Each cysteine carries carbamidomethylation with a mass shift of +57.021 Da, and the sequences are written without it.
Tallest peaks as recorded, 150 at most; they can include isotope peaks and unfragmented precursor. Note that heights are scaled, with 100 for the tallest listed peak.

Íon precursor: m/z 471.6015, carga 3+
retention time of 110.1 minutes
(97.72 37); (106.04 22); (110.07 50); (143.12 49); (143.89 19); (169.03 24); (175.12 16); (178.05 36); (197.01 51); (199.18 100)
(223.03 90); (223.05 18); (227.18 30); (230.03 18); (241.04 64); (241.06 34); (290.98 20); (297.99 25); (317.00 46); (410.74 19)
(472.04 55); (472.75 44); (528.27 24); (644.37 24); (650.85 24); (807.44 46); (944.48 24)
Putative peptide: LLLEHYNELLR, probability 99%
Modifications: none; Calculated mass: 1411.7823 Da; Explained intensity: 31%; Protein: Uncharacterized protein (CHLRE_16g650700v5, A0A2K3CST5); Position in protein: 859-869; Organism: Chlamydomonas reinhardtii; Observed mass: 1411.783 Da
Peaks accounted for: [(110.07, "imm H"), (175.12, "y1"), (199.18, "a2"), (227.18, "b2"), (528.27, "y8-H2O^2"), (644.37, "y5"), (807.44, "y6"), (944.48, "y7")]

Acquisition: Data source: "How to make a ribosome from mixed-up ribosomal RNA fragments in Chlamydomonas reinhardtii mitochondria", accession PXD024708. The sample material stems from Chlamydomonas reinhardtii. Cleavage enzyme: trypsin. MS instrument: Q Exactive.